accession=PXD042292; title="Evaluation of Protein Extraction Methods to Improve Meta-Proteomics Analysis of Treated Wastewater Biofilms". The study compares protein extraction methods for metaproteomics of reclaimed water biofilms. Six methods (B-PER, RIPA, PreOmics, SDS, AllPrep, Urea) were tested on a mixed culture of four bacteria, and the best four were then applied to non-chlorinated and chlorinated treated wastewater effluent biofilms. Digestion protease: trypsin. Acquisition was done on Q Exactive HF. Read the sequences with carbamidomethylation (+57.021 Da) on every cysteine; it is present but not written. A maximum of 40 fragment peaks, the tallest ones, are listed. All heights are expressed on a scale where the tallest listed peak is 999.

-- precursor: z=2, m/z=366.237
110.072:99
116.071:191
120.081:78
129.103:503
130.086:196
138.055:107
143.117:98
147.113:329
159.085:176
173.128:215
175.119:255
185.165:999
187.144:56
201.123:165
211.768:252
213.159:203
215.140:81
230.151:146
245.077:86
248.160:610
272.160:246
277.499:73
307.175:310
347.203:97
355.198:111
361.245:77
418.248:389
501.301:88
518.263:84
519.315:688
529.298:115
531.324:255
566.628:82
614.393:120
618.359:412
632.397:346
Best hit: VLTGLTK 98%
Chemical formula: C33H62N8O10 | Calculated monoisotopic mass: 730.4589 Da | Bonds covered: 5 of 6 | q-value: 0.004 | Species: Escherichia coli | Observed mass: 730.459 Da
Ion assignments:
y1-H2O: 129.103
y1-NH3: 130.086
y1: 147.113
a2: 185.165
internal LT-CO: 187.144
y4-NH3^2: 201.123
b2: 213.159
internal LT: 215.140
y2-H2O: 230.151
y2: 248.160
internal LTG: 272.160
y3: 361.245
y5-H2O: 501.301
y5: 519.315
y6-H2O: 614.393
y6: 632.397